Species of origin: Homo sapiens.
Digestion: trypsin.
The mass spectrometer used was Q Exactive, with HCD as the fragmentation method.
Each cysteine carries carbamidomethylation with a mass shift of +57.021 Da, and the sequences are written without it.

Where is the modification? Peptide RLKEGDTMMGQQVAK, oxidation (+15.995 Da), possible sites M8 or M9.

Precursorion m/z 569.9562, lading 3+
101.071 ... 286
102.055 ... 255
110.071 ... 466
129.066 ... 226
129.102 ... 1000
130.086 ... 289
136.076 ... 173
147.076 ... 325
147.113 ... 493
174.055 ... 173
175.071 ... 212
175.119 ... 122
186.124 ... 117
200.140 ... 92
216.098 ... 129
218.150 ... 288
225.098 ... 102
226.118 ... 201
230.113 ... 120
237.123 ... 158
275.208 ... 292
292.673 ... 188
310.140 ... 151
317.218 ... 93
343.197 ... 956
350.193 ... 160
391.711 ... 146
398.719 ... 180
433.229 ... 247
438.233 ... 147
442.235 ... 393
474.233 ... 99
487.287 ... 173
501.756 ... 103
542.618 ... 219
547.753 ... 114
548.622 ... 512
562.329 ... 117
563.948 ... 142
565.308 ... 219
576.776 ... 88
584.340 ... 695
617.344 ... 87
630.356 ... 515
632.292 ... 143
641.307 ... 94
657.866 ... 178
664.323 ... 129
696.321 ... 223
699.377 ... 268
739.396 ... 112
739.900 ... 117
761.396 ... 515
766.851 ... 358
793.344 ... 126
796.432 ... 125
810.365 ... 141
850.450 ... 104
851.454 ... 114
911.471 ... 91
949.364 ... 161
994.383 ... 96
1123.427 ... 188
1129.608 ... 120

The residue carrying it is M8: RLKEGDTM(+15.99)MGQQVAK. The observation of b8++ at 474.233 and y7 at 761.396 is consistent with M8 and inconsistent with M9.

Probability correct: 99%
Peaks accounted for: 147.113 y1, 218.150 y2, 317.218 y3, 630.356 y6, 761.396 y7, 699.377 b6, 350.193 b6++, 474.233 b8++, 632.292 b11++, 696.321 b12++, 129.102 y1-H2O, 130.086 y1-NH3, 200.140 y2-H2O, 391.711 b7-H2O++, 548.622 p-CH4SO+++, 563.948 p-H2O+++, 101.071 immonium Q, 102.055 immonium E